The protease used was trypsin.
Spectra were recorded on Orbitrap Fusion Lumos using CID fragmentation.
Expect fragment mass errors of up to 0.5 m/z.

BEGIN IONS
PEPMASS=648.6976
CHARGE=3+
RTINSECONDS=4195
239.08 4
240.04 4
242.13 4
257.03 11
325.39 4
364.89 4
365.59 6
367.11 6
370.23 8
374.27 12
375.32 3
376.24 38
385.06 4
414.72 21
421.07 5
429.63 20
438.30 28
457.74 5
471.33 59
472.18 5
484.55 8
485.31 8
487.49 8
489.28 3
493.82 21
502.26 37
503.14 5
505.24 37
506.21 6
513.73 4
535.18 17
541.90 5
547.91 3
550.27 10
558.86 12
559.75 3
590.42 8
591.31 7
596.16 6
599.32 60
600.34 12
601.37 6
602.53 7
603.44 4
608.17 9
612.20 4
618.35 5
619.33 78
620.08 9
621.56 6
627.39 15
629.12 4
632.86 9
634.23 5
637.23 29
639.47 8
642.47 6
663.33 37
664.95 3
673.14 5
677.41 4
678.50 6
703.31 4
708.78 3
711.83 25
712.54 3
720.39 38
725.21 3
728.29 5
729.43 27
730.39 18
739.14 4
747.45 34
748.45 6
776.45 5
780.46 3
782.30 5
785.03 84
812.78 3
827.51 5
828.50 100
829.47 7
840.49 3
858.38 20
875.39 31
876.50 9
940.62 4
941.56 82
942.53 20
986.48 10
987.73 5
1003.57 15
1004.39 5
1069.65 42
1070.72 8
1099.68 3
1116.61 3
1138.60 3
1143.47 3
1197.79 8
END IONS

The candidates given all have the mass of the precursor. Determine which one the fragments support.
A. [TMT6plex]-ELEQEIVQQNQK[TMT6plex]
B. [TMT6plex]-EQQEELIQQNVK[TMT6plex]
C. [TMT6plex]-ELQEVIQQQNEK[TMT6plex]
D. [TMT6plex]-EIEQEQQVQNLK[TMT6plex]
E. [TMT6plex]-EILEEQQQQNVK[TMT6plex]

[TMT6plex]-ELQEVIQQQNEK[TMT6plex] (C). Matching the b and y ions to the spectrum gives 9 for A, 6 for B, 20 for C, 9 for D and 4 for E.

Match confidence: 99%
Explained peaks:
ion	m/z
y1	376.24
y2	505.24
y3	619.33
y4	747.45
y4(2+)	374.27
y5	875.39
y5(2+)	438.30
y6	1003.57
y6(2+)	502.26
y7	1116.61
y7(2+)	558.86
y8(2+)	608.17
b4	729.43
b5	828.50
b5(2+)	414.72
b6	941.56
b6(2+)	471.33
b7	1069.65
b7(2+)	535.18
b8(2+)	599.32
b9(2+)	663.33
b10(2+)	720.39
b11(2+)	785.03
y5-NH3	858.38
y6-NH3	986.48
y7-NH3(2+) or y7-H2O(2+)	550.27
y2 M+1	506.21
y4 M+1	748.45
b5 M+1	829.47
y5 M+1	876.50
b6 M+1	942.53
y6 M+1	1004.39
b7 M+1	1070.72